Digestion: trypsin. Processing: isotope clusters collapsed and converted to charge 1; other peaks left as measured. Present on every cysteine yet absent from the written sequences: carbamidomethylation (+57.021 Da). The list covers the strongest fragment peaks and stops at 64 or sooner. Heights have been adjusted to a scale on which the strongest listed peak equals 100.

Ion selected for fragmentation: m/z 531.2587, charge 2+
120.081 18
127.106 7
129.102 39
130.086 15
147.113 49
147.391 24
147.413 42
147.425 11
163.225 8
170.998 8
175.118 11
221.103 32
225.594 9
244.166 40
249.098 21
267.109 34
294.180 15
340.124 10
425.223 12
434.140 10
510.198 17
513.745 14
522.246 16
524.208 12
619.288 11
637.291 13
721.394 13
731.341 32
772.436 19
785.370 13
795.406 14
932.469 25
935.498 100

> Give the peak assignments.
120.081 (immonium F), 129.102 (y1-H2O), 130.086 (y1-NH3), 147.113 (y1), 249.098 (b2-H2O), 267.109 (b2), 294.180 (y2), 425.223 (y3), 522.246 (parent-H2O++), 524.208 (b4), 619.288 (b5-H2O), 637.291 (b5), 795.406 (y6), 932.469 (y7)

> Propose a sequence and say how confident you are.
#1 EHQEIMFK, probability 0.99

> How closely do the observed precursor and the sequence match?
Using the theoretical m/z of 531.2579, one obtains an error of +1.6 ppm.

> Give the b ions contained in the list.
b2, b4 and b5.

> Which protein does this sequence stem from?
Small subunit processome component 20 homolog (LOC113494703, A0A7E5VKX4, Trichoplusia ni), residues 262 to 269.

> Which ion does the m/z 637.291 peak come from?
At m/z 637.291: b5, corresponding to the first 5 residues (EHQEI), charge 1+.